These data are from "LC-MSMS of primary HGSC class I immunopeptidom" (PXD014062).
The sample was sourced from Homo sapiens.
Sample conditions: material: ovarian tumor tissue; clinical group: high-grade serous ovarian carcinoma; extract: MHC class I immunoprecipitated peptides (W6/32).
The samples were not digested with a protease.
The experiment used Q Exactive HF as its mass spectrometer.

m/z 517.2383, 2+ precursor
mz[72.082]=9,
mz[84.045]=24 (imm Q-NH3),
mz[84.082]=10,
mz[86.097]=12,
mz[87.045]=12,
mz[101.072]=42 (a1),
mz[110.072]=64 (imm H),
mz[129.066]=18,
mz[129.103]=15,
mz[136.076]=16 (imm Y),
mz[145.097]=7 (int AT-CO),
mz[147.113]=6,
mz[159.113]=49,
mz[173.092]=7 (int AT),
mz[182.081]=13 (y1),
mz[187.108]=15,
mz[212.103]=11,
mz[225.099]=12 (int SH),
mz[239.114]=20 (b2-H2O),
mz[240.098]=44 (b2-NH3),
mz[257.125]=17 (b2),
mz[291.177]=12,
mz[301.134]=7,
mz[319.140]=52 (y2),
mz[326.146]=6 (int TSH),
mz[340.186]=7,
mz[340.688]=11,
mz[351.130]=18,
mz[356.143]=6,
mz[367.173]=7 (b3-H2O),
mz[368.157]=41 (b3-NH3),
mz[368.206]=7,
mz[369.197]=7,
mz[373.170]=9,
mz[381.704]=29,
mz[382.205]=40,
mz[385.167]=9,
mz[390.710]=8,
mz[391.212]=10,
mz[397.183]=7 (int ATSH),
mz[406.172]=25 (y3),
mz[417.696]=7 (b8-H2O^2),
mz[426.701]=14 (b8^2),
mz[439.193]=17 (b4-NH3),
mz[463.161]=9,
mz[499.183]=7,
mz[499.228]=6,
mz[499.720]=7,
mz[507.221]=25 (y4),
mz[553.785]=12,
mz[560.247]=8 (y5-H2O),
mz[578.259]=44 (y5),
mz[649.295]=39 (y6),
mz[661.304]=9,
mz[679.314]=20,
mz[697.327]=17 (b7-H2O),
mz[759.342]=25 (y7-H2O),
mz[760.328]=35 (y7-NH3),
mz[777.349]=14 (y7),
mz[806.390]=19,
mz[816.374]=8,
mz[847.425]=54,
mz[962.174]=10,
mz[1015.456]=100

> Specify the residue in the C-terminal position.
It is tyrosine (Y).

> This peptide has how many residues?
Length: 9 residues.

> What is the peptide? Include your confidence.
QQQAATSHY, probability 0.99